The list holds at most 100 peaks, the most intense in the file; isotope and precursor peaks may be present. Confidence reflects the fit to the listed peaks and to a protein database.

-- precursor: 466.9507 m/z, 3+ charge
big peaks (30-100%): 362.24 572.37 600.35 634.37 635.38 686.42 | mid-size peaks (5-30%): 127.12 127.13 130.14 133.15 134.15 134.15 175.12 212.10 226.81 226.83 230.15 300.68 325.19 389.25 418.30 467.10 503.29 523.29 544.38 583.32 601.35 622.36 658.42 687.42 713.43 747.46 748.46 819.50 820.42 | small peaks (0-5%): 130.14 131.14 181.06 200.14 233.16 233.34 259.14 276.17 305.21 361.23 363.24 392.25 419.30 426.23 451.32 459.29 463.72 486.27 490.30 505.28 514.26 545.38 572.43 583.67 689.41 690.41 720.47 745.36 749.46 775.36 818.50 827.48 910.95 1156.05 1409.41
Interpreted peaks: 175.12 is y1 +R, 276.17 is y2 +T, 389.25 is y3 +L, 503.29 is y4 +N, 600.35 is y5 +P, 300.68 is y5++, 713.43 is y6 +L, 827.48 is y7 +N, 362.24 is b1 +(tmtpro)-G, 459.29 is b2 +P, 572.37 is b3 +L, 686.42 is b4 +N, 259.14 is y2-NH3, 486.27 is y4-NH3, 583.32 is y5-NH3, 544.38 is a3, 658.42 is a4, 212.10 is internal PN, 325.19 is internal PLN, 426.23 is internal PNLT, 305.21 is intact tag, 127.12 is reporter ion, 127.13 is reporter ion, 130.14 is reporter ion, 130.14 is reporter ion, 131.14 is reporter ion, 133.15 is reporter ion, 134.15 is reporter ion, 134.15 is reporter ion, 363.24 is b1 iso1, 545.38 is a3 iso1, 601.35 is y5 iso1, 687.42 is b4 iso1
Possible sequences: {"(tmtpro)-GPLNLPNLTR": "99%"}
Modifications: a TMTpro tag on the N-terminus
Molecular formula: C56[13C]7H108N16[15N]2O17
Mass error: -0.9 ppm
Bonds covered: 9 of 9
Order taken from the database: none

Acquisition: Digestion enzyme: trypsin. Spectrometer: Orbitrap Fusion Lumos.